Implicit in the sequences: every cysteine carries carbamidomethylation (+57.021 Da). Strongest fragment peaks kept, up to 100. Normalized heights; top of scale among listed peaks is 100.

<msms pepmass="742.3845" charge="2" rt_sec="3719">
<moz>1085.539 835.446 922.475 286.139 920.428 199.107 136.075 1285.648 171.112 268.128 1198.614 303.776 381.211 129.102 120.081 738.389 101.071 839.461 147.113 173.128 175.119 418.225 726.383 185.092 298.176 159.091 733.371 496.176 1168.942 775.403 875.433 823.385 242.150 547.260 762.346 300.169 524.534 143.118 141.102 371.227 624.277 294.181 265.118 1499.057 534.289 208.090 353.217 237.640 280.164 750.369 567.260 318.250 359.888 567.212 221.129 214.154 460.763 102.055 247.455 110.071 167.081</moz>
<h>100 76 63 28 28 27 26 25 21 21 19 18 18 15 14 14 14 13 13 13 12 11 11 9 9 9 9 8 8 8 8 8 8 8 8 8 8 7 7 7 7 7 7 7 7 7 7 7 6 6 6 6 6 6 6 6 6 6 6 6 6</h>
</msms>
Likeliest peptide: TPSIYSPPFYVGR (prob. 0.99)
Formula: C71H102N16O19 | Calculated monoisotopic mass: 1482.7507 Da | Matched intensity: 59% | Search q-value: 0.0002 | Neutral mass: 1482.754 Da | Order not shown by the fragments: T1-P2, P8-G12
Peak annotations: F immonium (120.081); Y immonium (136.075); int(PS-H2O) (167.081); a2 (171.112); y1 (175.119); int(PS) (185.092); b2 (199.107); b3-H2O (268.128); int(PSI-H2O) (280.164); b3 (286.139); int(PSI) (298.176); b4-H2O (381.211); y7^2 (418.225); precursor-H2O^2 (733.371); y6 (738.389); y7 (835.446); y8 (922.475); y9 (1085.539); y10 (1198.614); y11 (1285.648)

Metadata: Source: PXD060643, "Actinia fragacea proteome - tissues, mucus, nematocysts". The sample material stems from Actinia fragacea. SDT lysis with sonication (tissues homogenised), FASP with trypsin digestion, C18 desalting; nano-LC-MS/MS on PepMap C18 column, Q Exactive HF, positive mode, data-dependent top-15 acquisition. The sample: material: nematocysts; extract: SDT buffer protein extract, trypsin digest. The peptides come from proteins digested with trypsin. The instrument was Q Exactive HF.